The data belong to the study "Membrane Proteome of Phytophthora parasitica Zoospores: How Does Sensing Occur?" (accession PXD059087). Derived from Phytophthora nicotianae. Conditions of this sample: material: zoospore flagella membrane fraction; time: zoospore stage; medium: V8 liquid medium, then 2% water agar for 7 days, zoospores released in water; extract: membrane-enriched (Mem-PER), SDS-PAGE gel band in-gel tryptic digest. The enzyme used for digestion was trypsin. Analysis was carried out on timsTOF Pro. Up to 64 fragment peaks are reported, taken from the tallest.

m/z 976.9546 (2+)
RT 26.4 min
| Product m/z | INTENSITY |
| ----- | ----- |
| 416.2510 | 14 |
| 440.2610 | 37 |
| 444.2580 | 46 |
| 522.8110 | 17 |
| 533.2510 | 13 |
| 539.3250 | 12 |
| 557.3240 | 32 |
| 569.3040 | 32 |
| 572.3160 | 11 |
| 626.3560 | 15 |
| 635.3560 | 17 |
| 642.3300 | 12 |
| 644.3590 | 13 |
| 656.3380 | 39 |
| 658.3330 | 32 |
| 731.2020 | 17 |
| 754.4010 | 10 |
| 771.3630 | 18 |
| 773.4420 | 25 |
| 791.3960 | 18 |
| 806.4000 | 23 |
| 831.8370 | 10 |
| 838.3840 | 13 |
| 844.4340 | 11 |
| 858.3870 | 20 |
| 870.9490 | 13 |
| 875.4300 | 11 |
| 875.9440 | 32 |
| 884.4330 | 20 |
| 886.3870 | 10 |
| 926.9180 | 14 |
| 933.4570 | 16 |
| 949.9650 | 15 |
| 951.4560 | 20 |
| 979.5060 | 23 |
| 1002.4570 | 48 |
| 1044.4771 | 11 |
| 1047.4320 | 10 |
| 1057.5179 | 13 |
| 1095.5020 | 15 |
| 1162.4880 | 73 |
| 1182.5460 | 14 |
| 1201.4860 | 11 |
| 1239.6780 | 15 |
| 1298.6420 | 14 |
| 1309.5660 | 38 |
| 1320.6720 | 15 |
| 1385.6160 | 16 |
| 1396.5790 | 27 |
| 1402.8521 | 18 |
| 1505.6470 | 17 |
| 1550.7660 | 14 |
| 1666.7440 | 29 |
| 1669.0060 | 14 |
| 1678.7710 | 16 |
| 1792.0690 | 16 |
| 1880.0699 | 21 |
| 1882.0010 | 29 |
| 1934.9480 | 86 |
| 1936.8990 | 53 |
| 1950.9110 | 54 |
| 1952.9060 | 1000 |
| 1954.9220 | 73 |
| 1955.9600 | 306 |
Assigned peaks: parent+ (1952.9060); y11+ (1162.4880); y10+ (1002.4570); y6+ (656.3380); y12+ (1309.5660); y4+ (440.2610); b6+ (557.3240); y5+ (569.3040); y13+ (1396.5790); y8+ (858.3870); b9+ (951.4560); y7+ (771.3630); b9-H2O+ (933.4570); b7-H2O+ (626.3560); b11+ (1095.5020); b12+ (1182.5460); b7+ (644.3590); b6-H2O+ (539.3250)
ID: LATSALSFC[Carbamidomethyl]GSSDSEPAPR
P(correct): 0.99
Modifications: carbamidomethylation on C9
Molecular formula: C81H129N23O31S
Calculated monoisotopic mass: 1951.8946 Da
Precursor error: +0.0 ppm
Cleavages seen: 9 of 18
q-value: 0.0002
Order not fixed by the main ion series: L1-L6, G10-S11, P16-R19